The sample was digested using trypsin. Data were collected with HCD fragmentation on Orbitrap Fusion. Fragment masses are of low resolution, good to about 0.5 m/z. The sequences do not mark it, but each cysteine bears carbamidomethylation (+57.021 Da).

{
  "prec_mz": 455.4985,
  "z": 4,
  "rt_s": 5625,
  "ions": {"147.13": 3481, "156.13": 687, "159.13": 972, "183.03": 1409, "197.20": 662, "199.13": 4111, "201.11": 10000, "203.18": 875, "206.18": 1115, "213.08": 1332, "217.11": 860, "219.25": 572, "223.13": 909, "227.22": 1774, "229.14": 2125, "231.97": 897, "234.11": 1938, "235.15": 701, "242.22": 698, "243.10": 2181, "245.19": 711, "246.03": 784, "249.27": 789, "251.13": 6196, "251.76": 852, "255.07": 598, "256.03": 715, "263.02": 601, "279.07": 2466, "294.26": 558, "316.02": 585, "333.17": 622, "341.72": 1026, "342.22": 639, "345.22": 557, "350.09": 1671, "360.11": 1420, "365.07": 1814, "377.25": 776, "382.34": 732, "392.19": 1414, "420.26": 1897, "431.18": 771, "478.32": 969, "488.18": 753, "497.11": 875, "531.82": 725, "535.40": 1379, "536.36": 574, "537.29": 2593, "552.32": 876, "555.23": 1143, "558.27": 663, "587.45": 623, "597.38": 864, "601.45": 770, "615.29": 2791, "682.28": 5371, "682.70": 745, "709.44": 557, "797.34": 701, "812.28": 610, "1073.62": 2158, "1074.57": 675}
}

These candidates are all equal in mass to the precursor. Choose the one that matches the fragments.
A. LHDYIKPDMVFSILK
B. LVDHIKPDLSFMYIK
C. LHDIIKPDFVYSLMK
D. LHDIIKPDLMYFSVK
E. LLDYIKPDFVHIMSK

Which one? E, LLDYIKPDFVHIMSK. Match counts for b and y ions: 4 for A, 4 for B, 5 for C, 5 for D and 16 for E.

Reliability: 0.99
What each peak is:
147.13 y1
183.03 y3(2+)
199.13 a2
217.11 y2-17
227.22 b2
234.11 y2
342.22 b3
365.07 y3
431.18 y7(2+)
478.32 y4
537.29 y9(2+)
597.38 y5-18
601.45 y10(2+)
615.29 y5
1073.62 y9
1074.57 y9 M+1